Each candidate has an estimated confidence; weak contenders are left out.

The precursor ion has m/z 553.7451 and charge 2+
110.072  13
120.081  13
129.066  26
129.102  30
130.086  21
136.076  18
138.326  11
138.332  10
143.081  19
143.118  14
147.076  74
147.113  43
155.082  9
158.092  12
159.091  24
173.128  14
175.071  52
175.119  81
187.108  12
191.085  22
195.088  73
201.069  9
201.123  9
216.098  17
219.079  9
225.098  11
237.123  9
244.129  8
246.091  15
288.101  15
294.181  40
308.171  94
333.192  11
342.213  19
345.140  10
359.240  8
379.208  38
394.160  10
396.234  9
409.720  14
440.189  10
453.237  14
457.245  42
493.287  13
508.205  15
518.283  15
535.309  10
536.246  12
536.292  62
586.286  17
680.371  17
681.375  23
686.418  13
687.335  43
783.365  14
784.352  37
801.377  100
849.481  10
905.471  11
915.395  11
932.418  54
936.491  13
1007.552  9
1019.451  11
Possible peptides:
1) SSMNTEYFK (confident, 99%)
Mods: none
Chemical formula: C48H71N11O17S
Monoisotopic mass: 1105.4750 Da
Explained intensity: 44%
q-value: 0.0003
Source protein: Pyruvate dehydrogenase E1 component subunit alpha (A0A0F7SLV6)
Protein's organism: Phaffia rhodozyma
Residues the ladder does not order: none
Fragment ions:
147.113 y_1
294.181 y_2
457.245 y_3
586.286 y_4
687.335 y_5
801.377 y_6
932.418 y_7
1019.451 y_8
175.071 b_2
129.102 y_1-H2O
130.086 y_1-NH3
783.365 y_6-H2O
784.352 y_6-NH3
915.395 y_7-NH3
288.101 b_3-H2O
147.076 a_2
345.140 internal-NTE
394.160 internal-TEY
508.205 internal-NTEY
120.081 imm. F
136.076 imm. Y

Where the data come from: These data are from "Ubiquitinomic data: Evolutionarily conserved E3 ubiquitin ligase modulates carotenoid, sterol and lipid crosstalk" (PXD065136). Sample: Phaffia rhodozyma. Sample details: strain: CBS 6938; material: cells; time: 12 h culture; extract: K-ε-GG ubiquitin remnant peptide enrichment. Proteins were proteolysed with trypsin. Spectra from Q Exactive HF-X, fragmentation method HCD.